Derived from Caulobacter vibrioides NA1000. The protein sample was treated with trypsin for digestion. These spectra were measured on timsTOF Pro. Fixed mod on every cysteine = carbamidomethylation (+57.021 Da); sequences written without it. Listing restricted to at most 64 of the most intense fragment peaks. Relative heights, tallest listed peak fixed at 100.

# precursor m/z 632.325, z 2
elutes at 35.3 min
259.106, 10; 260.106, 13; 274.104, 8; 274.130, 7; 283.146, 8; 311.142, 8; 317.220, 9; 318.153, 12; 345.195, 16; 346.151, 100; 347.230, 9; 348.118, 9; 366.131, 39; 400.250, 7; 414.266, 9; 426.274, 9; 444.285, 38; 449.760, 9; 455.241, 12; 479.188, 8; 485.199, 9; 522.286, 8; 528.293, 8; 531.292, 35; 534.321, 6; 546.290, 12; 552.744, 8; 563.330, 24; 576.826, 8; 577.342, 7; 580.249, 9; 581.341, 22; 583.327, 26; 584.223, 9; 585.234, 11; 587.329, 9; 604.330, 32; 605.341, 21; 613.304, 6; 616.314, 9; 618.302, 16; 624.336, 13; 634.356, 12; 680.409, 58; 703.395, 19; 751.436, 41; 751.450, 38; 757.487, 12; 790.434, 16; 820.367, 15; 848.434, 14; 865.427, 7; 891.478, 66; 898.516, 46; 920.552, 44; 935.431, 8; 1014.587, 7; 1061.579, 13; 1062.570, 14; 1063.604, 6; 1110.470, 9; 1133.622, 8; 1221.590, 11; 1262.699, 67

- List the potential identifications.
  SDYFAVHPTVK
Confidence in the match: confident
Other candidates: -

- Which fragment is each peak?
  y3 at 347.230; b3-H2O at 348.118; b3 at 366.131; y4-H2O at 426.274; y4 at 444.285; y8^2+ at 449.760; internal FAVH at 455.241; y9-H2O^2+ at 522.286; y9^2+ at 531.292; y5-H2O at 563.330; y5 at 581.341; y6 at 680.409; y7 at 751.450; b7 at 820.367; y8 at 898.516; y9 at 1061.579

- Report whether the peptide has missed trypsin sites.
  No missed sites.

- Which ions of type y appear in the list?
  y3, y4, y5, y6, y7, y8 and y9.